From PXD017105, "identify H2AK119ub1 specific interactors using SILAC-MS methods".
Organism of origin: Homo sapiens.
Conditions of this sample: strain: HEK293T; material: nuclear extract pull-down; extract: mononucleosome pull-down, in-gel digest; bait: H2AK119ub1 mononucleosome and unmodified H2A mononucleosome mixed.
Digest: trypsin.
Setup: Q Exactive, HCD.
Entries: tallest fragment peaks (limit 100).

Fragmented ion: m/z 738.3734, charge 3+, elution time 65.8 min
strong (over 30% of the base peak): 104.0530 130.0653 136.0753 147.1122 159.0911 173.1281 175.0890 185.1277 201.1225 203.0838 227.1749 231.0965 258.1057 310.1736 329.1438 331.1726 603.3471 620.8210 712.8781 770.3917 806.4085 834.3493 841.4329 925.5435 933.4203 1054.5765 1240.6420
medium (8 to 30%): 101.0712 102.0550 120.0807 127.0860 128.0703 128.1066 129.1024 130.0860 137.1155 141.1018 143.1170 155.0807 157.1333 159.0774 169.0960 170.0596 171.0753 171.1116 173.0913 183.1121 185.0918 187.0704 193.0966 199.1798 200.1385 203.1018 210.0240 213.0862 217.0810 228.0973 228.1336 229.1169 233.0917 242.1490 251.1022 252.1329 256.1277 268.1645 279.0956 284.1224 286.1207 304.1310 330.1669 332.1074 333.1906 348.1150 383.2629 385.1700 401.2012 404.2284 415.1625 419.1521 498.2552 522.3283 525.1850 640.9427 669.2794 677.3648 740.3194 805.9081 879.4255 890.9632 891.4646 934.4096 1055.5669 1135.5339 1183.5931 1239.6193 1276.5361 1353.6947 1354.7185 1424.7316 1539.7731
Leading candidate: MATEVAADALGEEWK(+8)GYVVR(+10)
Assignment confidence: 99%
Modified residues: a heavy SILAC label on K15 and a heavy SILAC label on R20
Calculated mass: 2212.0953 Da
Precursor error: +1.4 ppm
Matched intensity: 44%
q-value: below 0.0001
From protein: Small ribosomal subunit protein eS6 (RPS6, P62753)
Protein positions: 32-51
Residues whose order the peaks leave open: M1-A2, G11-E12, W14-K15, G16-Y17
Fragment annotation:
102.0550 → E immonium
104.0530 → M immonium
136.0753 → Y immonium
159.0911 → W immonium
175.0890 → a_2
185.1277 → y_1
203.0838 → b_2
242.1490 → internal-VAA
258.1057 → internal-AAD
286.1207 → b_3-H2O
304.1310 → b_3
329.1438 → internal-AADA
330.1669 → internal-TEV
383.2629 → y_3
401.2012 → internal-ATEV
415.1625 → b_4-H2O
603.3471 → y_5
620.8210 → y_10²⁺
677.3648 → y_11²⁺
712.8781 → y_12²⁺
770.3917 → y_13²⁺
805.9081 → y_14²⁺
806.4085 → y_14²⁺ M+1
841.4329 → y_15²⁺
890.9632 → y_16²⁺
925.5435 → y_7
1054.5765 → y_8
1240.6420 → y_10
1539.7731 → y_13